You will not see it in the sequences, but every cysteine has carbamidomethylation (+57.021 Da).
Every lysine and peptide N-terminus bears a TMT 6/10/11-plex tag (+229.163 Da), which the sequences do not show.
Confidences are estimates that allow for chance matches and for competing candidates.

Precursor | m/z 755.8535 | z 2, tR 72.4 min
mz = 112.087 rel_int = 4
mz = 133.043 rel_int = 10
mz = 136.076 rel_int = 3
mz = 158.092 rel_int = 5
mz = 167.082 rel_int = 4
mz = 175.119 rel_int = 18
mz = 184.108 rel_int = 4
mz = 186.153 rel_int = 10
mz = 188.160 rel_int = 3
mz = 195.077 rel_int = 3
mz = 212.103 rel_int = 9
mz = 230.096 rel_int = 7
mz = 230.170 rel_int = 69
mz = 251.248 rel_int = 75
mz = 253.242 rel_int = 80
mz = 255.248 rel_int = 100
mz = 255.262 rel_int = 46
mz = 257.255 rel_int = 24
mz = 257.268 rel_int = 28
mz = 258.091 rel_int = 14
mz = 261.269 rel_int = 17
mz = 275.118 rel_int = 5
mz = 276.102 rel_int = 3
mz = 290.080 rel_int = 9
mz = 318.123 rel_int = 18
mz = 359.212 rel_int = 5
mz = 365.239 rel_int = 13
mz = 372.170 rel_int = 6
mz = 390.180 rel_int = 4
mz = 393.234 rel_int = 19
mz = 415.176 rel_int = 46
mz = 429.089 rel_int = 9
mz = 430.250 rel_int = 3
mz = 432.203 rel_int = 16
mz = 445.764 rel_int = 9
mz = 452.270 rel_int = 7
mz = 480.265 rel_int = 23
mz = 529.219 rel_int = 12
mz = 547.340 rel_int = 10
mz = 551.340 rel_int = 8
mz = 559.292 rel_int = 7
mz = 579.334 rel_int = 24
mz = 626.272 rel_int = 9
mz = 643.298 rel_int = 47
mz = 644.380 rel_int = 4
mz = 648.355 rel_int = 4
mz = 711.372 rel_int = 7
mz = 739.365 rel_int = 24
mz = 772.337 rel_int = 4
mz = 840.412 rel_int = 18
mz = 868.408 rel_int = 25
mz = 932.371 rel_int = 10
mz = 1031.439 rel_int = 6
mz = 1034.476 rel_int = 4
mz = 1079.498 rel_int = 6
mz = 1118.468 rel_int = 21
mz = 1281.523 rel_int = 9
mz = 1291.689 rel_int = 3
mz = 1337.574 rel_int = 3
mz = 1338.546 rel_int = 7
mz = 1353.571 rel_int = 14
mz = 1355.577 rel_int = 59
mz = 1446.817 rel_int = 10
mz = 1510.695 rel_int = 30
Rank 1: YSVCEPNPCR - 99%
PTMs: only the fixed ones
Calculated monoisotopic mass: 1509.6907 Da
Error: +1.1 ppm
Matched intensity: 45%
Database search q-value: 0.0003
Observed mass: 1509.692 Da
Peaks accounted for: 175.119 -> y1, 432.203 -> y3, 643.298 -> y5, 772.337 -> y6, 932.371 -> y7, 1031.439 -> y8, 1118.468 -> y9, 393.234 -> b1, 480.265 -> b2, 579.334 -> b3, 739.365 -> b4, 868.408 -> b5, 1079.498 -> b7, 158.092 -> y1-NH3, 318.123 -> y2-NH3, 415.176 -> y3-NH3, 529.219 -> y4-NH3, 626.272 -> y5-NH3, 365.239 -> a1, 452.270 -> a2, 551.340 -> a3, 711.372 -> a4, 840.412 -> a5, 1510.695 -> p, 112.087 -> immonium R-NH3, 133.043 -> immonium C(cam), 136.076 -> immonium Y, 230.170 -> intact tag

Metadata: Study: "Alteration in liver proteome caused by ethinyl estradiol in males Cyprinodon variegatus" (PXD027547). Species sampled: Cyprinodon variegatus. Conditions of this sample: run type: fraction series; material: liver; sex: male; TMT mix: 5 ethinyl estradiol 100 ng/L pools and 5 solvent control (DMSO) pools; time: 7 days exposure. For digestion, trypsin was used. What were the spectra measured on? LTQ Orbitrap Elite.